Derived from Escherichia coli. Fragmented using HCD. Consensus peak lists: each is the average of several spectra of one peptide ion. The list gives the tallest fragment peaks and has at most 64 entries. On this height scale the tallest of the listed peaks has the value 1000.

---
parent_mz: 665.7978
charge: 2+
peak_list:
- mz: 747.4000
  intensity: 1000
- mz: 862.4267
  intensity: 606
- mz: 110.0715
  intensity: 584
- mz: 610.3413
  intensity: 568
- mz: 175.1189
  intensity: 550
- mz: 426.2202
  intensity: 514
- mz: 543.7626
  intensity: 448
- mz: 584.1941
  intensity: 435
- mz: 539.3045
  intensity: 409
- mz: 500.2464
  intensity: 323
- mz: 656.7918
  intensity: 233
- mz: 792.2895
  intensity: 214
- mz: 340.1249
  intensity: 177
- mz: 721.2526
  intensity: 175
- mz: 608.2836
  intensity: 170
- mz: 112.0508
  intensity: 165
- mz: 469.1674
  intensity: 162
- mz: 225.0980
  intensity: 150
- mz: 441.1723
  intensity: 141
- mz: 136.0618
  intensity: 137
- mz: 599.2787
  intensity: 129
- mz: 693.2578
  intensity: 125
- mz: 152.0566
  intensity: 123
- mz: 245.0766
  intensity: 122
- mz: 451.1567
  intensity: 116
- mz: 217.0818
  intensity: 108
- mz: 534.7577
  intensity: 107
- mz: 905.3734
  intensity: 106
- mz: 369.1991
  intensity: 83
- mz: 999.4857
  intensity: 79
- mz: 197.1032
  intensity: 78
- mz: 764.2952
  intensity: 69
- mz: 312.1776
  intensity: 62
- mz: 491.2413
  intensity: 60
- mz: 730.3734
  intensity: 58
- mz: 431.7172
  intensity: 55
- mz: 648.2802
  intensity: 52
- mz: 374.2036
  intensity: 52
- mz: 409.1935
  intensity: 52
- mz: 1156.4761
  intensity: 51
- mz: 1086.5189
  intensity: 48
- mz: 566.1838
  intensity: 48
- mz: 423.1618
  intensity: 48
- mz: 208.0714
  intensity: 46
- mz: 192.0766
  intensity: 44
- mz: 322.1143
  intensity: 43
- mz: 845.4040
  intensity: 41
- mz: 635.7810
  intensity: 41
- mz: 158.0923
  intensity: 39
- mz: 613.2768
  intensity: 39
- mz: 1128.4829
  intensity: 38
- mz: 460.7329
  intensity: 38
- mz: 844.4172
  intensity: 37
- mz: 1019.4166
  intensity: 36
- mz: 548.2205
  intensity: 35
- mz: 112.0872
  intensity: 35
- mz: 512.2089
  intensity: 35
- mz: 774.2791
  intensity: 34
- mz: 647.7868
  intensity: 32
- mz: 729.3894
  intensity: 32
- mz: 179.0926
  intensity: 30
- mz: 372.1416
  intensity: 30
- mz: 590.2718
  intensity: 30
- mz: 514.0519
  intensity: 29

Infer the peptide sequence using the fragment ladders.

Precursor at m/z 665.7978 and 2+, hence neutral mass 1329.581 Da.

y ions, from the C-terminus, starting at water plus a proton (19.018):
y1 175.1189: +156.1011 = R
y2 312.1776: +137.0587 = H
y3 369.1991: +57.0215 = G
y4 426.2202: +57.0211 = G
y5 539.3045: +113.0843 = L/I
y6 610.3413: +71.0368 = A
y7 747.4000: +137.0587 = H
y8 862.4267: +115.0267 = D
y9 999.4857: +137.0590 = H
y10 1086.5189: +87.0332 = S
Spacing between the final y ion and MH+: 244.07 = a gap (could be D + E, or M(+15.99) + P, in either order)

b ladder from the N-terminus, baseline proton = 1.007:
b2 245.0766: +244.0693 = a gap (could be D + E, or M(+15.99) + P, in either order)
b4 469.1674: +224.0908 = a gap (could be H + S, in either order)
b5 584.1941: +115.0267 = D
b6 721.2526: +137.0585 = H
b7 792.2895: +71.0369 = A
b8 905.3734: +113.0839 = L/I
b 1019.4166: +114.0432 = a gap consistent with N, or G + G
b 1156.4761: +137.0595 = H
Step from the final b ion to the whole peptide (MH+ - H2O): 156.10 = R

Sequence with mass gaps: <gap 244.0693>SHDHALGGHR. Leu and Ile weigh the same, so both are written L.

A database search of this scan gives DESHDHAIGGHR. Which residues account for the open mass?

The gap of 244.0693 is DE, calculated 244.070.
Peptide mass: 1329.581 Da (calculated).

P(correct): 99%
Peak annotations: {"175.1189": "y1", "312.1776": "y2", "369.1991": "y3", "426.2202": "y4", "539.3045": "y5", "610.3413": "y6", "747.4000": "y7", "374.2036": "y7 2+", "862.4267": "y8", "431.7172": "y8 2+", "999.4857": "y9", "500.2464": "y9 2+", "1086.5189": "y10", "543.7626": "y10 2+", "608.2836": "y11 2+", "245.0766": "b2", "469.1674": "b4", "584.1941": "b5", "721.2526": "b6", "792.2895": "b7", "905.3734": "b8", "1019.4166": "b10", "1156.4761": "b11", "158.0923": "y1-NH3", "409.1935": "y4-NH3", "730.3734": "y7-NH3", "844.4172": "y8-H2O", "845.4040": "y8-NH3", "491.2413": "y9-H2O 2+", "534.7577": "y10-H2O 2+", "599.2787": "y11-H2O 2+", "451.1567": "b4-H2O", "566.1838": "b5-H2O", "774.2791": "b7-H2O", "217.0818": "a2", "441.1723": "a4", "693.2578": "a6", "764.2952": "a7", "1128.4829": "a11", "656.7918": "precursor-H2O 2+", "197.1032": "int SH-CO", "225.0980": "int SH", "322.1143": "int SHD-H2O", "340.1249": "int SHD", "110.0715": "imm H", "112.0872": "imm R-NH3"}